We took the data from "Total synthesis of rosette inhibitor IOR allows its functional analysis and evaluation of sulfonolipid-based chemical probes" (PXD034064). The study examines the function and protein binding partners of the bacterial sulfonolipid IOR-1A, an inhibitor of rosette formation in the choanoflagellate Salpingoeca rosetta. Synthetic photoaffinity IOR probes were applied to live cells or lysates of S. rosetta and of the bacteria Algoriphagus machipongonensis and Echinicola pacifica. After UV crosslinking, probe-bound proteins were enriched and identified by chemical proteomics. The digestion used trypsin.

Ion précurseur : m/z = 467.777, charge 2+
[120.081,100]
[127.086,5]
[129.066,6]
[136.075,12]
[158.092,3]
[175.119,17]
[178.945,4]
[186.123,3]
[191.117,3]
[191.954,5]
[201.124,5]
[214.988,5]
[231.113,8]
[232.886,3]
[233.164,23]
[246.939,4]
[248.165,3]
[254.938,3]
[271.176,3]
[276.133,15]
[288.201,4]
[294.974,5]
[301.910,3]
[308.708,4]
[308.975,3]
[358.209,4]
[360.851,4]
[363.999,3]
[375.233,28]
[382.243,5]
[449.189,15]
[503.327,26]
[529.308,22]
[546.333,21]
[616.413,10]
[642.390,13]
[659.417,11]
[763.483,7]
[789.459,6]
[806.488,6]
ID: GAFIK(carb)SLR - highly likely
Modifications: carbamylation on K5
Monoisotopic mass: 933.5396 Da
Intensity explained: 61%
Bonds covered: 6 of 7
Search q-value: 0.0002
Taxon: Salpingoeca rosetta
Peak labels: imm F (120.081); b_2 (129.066); y_1-17 (158.092); y_1 (175.119); SL internal (201.124); y_2-17 (271.176); b_3 (276.133); y_2 (288.201); y_3-17 (358.209); y_3 (375.233); y_4-17 (529.308); y_4 (546.333); y_5-17 (642.390); y_5 (659.417); y_6-17 (789.459); y_6 (806.488)